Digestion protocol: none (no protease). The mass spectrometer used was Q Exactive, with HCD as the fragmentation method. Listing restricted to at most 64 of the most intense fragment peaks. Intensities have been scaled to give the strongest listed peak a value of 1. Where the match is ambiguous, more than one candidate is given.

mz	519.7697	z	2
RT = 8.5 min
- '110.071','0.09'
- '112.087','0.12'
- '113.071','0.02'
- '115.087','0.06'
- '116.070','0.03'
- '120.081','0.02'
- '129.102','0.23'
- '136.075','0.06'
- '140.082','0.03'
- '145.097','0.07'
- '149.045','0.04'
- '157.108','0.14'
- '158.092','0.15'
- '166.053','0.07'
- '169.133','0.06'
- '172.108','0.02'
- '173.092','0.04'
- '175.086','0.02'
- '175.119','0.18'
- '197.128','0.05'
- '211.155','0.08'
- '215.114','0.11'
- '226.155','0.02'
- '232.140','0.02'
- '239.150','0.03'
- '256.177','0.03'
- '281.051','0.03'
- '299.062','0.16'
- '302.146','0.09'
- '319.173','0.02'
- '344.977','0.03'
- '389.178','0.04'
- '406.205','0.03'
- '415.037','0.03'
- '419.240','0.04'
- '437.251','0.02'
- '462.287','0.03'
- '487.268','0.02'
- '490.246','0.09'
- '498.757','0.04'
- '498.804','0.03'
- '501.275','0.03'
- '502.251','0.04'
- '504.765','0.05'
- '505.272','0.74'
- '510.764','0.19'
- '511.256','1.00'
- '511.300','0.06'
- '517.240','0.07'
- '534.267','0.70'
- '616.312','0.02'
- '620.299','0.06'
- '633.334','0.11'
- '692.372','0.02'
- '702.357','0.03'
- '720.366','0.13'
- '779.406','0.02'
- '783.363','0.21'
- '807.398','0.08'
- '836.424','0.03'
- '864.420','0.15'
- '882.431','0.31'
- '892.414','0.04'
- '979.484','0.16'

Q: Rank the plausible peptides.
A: RVYDVSSGR
Confidence in the match: 0.99

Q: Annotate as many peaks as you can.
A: 112.087 = immonium R-17, 136.075 = immonium Y, 157.108 = y1-18, 158.092 = y1-17, 175.119 = y1, 215.114 = y2-17, 232.140 = y2, 239.150 = b2-17, 256.177 = b2, 302.146 = y3-17, 319.173 = y3, 389.178 = y4-17, 406.205 = y4, 419.240 = b3, 505.272 = y5, 510.764 = p-18(2+), 511.256 = p-17(2+), 517.240 = b4-17, 534.267 = b4, 616.312 = b5-17, 620.299 = y6, 633.334 = b5, 692.372 = a6, 702.357 = b6-18, 720.366 = b6, 779.406 = a7, 783.363 = y7, 807.398 = b7, 836.424 = a8, 864.420 = b8, 882.431 = y8

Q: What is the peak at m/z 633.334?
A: The ion b5 gives the peak at m/z 633.334; it corresponds to the first 5 residues (RVYDV), charge 1+.

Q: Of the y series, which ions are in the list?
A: y1, y2, y3, y4, y5, y6, y7 and y8.